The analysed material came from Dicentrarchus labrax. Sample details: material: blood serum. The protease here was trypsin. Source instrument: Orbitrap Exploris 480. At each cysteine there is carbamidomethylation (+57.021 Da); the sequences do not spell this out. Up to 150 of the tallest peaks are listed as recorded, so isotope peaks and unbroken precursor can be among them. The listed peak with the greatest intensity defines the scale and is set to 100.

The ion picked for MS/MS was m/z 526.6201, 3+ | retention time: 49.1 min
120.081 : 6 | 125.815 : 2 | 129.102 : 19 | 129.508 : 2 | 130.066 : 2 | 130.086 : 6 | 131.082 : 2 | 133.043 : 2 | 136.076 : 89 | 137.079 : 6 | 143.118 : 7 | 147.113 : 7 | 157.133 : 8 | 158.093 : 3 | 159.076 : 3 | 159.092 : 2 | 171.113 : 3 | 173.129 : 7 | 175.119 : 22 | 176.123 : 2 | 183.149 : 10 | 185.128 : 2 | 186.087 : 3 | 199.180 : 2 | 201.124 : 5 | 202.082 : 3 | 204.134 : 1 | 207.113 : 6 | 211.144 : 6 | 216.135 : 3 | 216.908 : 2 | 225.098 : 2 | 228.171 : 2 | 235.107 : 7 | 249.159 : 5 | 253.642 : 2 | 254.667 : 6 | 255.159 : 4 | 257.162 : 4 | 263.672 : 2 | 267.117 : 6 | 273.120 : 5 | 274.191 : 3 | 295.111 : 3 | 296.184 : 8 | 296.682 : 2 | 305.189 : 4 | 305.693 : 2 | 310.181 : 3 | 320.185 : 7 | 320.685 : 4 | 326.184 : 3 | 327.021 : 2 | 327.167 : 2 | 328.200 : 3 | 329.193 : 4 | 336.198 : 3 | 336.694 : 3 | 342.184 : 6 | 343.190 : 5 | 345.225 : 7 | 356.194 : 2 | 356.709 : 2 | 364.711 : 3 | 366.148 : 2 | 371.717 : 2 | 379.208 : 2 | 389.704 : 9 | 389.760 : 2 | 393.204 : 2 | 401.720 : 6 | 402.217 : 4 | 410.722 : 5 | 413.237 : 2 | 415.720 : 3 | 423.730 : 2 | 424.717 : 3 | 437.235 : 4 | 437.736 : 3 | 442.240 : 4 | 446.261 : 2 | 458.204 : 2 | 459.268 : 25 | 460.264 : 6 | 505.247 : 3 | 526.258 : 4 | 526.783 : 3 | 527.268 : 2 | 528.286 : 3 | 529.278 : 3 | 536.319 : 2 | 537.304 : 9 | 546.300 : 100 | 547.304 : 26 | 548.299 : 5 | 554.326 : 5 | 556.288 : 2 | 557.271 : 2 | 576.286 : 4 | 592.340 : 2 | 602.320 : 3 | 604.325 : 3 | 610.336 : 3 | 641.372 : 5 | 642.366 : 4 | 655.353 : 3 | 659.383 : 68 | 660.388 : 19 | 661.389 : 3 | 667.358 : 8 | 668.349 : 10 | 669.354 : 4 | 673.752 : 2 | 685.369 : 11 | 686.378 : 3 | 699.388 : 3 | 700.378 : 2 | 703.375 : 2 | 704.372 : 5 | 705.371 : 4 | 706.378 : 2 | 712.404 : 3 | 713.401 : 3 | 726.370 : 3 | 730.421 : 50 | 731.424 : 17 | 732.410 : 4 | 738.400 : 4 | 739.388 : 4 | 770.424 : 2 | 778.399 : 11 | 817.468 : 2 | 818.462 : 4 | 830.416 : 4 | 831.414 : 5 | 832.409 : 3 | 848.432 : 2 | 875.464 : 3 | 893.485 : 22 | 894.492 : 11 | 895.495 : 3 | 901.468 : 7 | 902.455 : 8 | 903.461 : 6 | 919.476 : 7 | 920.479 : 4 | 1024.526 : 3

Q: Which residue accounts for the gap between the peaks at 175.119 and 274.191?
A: Between the peaks lies a gap of 99.072, matching valine (V), for which the residue mass is 99.068.

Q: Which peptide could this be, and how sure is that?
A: QSKPIMYALSNAVR
Reliability: high, 99%

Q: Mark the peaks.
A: 136.076 imm(Y); 137.079 imm(Y) isotope; 143.118 internal-AV-CO; 157.133 internal-AL-CO; 158.093 y1-NH3; 171.113 internal-AV; 173.129 internal-LS-CO; 175.119 y1; 176.123 y1 isotope; 183.149 internal-PI-CO; 185.128 internal-AL; 186.087 internal-NA; 201.124 internal-LS; 202.082 internal-SN; 207.113 internal-YA-CO; 211.144 internal-PI; 216.135 internal-SK; 235.107 internal-YA; 257.162 y2-NH3; 267.117 internal-MY-CO; 273.120 internal-SNA; 274.191 y2; 295.111 internal-MY; 326.184 b3-H2O; 327.167 b3-NH3; 328.200 y3-NH3; 342.184 internal-PIM; 345.225 y3; 356.709 y7-H2O(2+); 366.148 internal-MYA; 415.720 b7-H2O(2+); 424.717 b7(2+); 442.240 y4-NH3; 459.268 y4; 505.247 internal-PIMY; 528.286 y5-H2O; 529.278 y5-NH3; 536.319 b5-H2O; 537.304 b5-NH3; 546.300 y5; 547.304 y5 isotope; 554.326 b5; 576.286 internal-PIMYA; 641.372 y6-H2O; 659.383 y6; 660.388 y6 isotope; 661.389 y6 2nd isotope; 667.358 b6-H2O; 668.349 b6-NH3; 669.354 b6-NH3 isotope; 685.369 b6; 686.378 b6 isotope; 712.404 y7-H2O; 713.401 y7-NH3; 730.421 y7; 731.424 y7 isotope; 830.416 b7-H2O; 831.414 b7-NH3; 848.432 b7; 893.485 y8; 894.492 y8 isotope; 895.495 y8 2nd isotope; 901.468 b8-H2O; 919.476 b8; 920.479 b8 isotope; 1024.526 y9